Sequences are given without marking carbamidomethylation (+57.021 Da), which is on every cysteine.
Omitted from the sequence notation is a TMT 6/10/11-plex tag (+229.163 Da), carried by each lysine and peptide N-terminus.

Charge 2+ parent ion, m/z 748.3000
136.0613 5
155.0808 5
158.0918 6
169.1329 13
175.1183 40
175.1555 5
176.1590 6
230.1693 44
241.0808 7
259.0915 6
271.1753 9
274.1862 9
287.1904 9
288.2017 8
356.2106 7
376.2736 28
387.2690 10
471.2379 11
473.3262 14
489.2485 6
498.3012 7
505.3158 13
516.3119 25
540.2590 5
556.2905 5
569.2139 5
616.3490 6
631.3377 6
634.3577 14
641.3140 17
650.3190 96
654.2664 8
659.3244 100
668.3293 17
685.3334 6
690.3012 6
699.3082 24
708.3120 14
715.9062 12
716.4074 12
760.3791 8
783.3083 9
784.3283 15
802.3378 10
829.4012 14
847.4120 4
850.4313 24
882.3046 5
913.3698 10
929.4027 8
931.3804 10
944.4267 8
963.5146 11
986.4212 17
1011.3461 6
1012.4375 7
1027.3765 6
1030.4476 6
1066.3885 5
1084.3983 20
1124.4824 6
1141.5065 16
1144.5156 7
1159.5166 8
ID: GS(+79.97)DS(+79.97)EDEVLR
Probability correct: 0.99
Not ruled out: n/a
Modifications: phosphorylation on S2 and phosphorylation on S4; Formula: C51[13C]4H93N14[15N]O29P2; Mass error: +0.7 ppm; Matched intensity: 28%; Cleavages seen: 8 of 9; Protein match: RNA polymerase-associated protein LEO1 (LEO1, Q8WVC0); Location: 276-285; Organism: Homo sapiens; Measured neutral mass: 1494.585 Da
Peak assignments: y1-NH3 (158.09); y1 (175.12); cleaved tag (230.17); y2-NH3 (271.18); b1 (287.19); y2 (288.20); b2-H3PO4 (356.21); y3 (387.27); b3-H3PO4 (471.24); y4-H2O (498.30); y4 (516.31); b3 (569.21); y5 (631.34); p-H3PO4^2+ (699.31); y6 (760.38); y7-H3PO4 (829.40); b6-H3PO4 (882.30); y8-H3PO4 (944.43); b7-H3PO4 (1011.35)

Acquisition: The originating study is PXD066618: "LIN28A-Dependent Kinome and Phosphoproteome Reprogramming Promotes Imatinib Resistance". The sample material stems from Homo sapiens. Conditions of this sample: material: cells; medium: IMDM with GlutaMAX and 10% fetal bovine serum; extract: pSer/pThr phosphopeptides (Ti4+-IMAC). The proteins had been digested by trypsin. Fragment spectra were generated by HCD and measured on Q Exactive Plus.